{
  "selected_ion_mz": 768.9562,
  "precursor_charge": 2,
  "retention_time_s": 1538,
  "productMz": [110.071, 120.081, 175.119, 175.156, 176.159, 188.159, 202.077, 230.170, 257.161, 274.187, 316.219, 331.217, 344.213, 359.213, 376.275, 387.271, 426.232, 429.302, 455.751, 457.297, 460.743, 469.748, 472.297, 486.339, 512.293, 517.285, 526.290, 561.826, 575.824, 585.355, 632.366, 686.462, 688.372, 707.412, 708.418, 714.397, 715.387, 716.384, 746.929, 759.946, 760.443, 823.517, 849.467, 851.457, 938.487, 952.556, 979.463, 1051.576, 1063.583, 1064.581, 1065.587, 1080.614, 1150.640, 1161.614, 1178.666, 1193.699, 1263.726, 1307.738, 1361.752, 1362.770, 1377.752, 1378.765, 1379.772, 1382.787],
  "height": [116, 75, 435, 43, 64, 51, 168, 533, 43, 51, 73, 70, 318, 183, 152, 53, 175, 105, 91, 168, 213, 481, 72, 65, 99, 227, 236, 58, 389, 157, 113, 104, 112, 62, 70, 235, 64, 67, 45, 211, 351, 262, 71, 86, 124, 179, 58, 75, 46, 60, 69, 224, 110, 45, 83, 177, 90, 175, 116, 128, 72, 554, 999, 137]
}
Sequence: [TMT6plex]-NLQEHSIVLVR - 99%
Elemental formula: C65[13C]4H118N19[15N]O19
Theoretical neutral mass: 1535.8987 Da
Error: -0.5 ppm
Share of listed intensity explained: 60%
Bond coverage: 10 of 10
Measured neutral mass: 1535.898 Da
Cleavage: one end was not made by the enzyme
Residues the ladder does not order: none
Fragment annotation:
ion	m/z
imm H	110.071
y1	175.119
tag ion	230.170
y2-NH3	257.161
y2	274.187
a1	316.219
b1	344.213
y3	387.271
b5++	426.232
a2	429.302
b2	457.297
b6-H2O++	460.743
b6++	469.748
y4	486.339
b7-H2O++	517.285
b7++	526.290
b8++	575.824
b3	585.355
b9++	632.366
b4	714.397
precursor-H2O++	759.946
precursor-NH3++	760.443
y7	823.517
b5	851.457
b6	938.487
y8	952.556
b7	1051.576
y9-NH3	1063.583
y9-NH3 iso1	1064.581
y9-NH3 iso2	1065.587
y9	1080.614
b8	1150.640
y10	1193.699
b9	1263.726

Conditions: Organism of origin: Chryseobacterium sp. P567. Sample conditions: strain: WX1; material: cells; time: 24 h; medium: doxycycline degradation medium. Protease used: trypsin. These are HCD spectra acquired on Orbitrap Exploris 480.